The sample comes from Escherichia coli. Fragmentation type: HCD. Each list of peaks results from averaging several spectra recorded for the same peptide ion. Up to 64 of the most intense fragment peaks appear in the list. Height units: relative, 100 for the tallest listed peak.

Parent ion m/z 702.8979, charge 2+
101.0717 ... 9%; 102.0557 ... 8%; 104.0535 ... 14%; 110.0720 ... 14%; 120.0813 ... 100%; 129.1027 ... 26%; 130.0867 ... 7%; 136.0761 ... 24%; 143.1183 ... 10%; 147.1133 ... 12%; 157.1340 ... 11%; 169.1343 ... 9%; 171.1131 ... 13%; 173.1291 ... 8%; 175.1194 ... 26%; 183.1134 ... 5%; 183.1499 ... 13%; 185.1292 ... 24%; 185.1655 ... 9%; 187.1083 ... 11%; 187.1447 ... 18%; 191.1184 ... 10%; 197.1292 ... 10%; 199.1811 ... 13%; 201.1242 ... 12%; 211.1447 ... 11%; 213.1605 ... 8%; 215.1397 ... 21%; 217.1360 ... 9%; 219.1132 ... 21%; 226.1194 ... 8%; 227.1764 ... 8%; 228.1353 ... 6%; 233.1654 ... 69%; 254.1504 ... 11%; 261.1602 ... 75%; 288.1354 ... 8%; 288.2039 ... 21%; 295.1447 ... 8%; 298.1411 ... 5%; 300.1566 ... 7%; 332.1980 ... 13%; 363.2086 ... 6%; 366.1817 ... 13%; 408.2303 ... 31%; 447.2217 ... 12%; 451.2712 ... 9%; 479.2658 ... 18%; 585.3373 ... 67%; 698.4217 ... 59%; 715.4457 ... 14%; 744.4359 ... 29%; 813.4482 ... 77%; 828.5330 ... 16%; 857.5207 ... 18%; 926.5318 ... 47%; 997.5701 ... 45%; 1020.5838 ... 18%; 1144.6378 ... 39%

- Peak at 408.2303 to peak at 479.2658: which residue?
  Spacing 71.0355 -> alanine (A), residue mass 71.0371.

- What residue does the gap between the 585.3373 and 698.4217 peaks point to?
  Delta = 113.0844; match: leucine or isoleucine (L/I) (residue mass 113.0841).

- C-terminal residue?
  Arginine (R).

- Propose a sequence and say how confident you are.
  - LFFAIDLPAEIR, 0.99

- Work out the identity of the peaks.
  immonium E 102.0557; immonium F 120.0813; int AI-CO 157.1340; y1 175.1194; int LP-CO 183.1499; int AI 185.1292; int FA-CO 191.1184; int LP 211.1447; int FA 219.1132; a2 233.1654; b2 261.1602; y2 288.2039; int FF 295.1447; int PAE 298.1411; int AID 300.1566; int FAI 332.1980; int FFA 366.1817; b3 408.2303; int FAID 447.2217; a4 451.2712; b4 479.2658; y5 585.3373; y6 698.4217; y7 813.4482; y8 926.5318; y9 997.5701; y10 1144.6378

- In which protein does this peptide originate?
  RNA 2',3'-cyclic phosphodiesterase (thpR, P37025), residues 7 to 18.